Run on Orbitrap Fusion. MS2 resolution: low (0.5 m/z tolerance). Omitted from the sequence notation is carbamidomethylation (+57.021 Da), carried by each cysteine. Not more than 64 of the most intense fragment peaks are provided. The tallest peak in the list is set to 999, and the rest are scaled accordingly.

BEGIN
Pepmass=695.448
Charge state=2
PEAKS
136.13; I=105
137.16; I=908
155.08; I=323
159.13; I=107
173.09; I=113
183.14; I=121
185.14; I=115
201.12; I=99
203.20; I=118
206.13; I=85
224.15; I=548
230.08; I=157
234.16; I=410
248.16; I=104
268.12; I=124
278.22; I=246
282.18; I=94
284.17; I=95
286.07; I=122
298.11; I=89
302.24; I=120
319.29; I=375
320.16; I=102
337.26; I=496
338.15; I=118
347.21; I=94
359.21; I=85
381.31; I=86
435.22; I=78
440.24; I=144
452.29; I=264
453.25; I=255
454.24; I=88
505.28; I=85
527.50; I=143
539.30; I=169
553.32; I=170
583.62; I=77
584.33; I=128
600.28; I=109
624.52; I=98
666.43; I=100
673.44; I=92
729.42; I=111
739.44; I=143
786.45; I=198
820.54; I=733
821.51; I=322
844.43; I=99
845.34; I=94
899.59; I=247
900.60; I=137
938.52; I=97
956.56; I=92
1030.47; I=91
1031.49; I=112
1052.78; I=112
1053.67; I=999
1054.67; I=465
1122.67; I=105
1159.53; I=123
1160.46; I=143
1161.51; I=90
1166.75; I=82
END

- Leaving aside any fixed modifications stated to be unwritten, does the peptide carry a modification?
  Yes, a heavy SILAC label on K2, a heavy SILAC label on K5 and a heavy SILAC label on K12.

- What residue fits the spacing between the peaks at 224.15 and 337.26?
  The spacing of 113.11 matches leucine or isoleucine (L/I), whose residue mass is 113.08.

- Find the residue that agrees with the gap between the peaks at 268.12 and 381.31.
  The spacing comes out at 113.19. That corresponds to leucine or isoleucine (L/I), residue mass 113.08.

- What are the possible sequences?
  SK(+8)LPK(+8)PVQDLIK(+8)
Assignment confidence: 99%
Not ruled out: none in contention

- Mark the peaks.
  y1-H2O = 137.16, y1 = 155.08, b2-H2O = 206.13, b2 = 224.15, y2 = 268.12, b3-H2O = 319.29, b3 = 337.26, y3 = 381.31, y9++ = 527.50, b5-NH3 = 553.32, y10++ = 583.62, y5 = 624.52, y7 = 820.54, y7 13C = 821.51, y8 = 956.56, y9 = 1053.67, y9 13C = 1054.67, b10 = 1122.67, y10 = 1166.75

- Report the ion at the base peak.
  For m/z 1053.67, the assignment is y9: the last 9 residues (PKPVQDLIK), charge 1+.

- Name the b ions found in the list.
  b2, b3 and b10.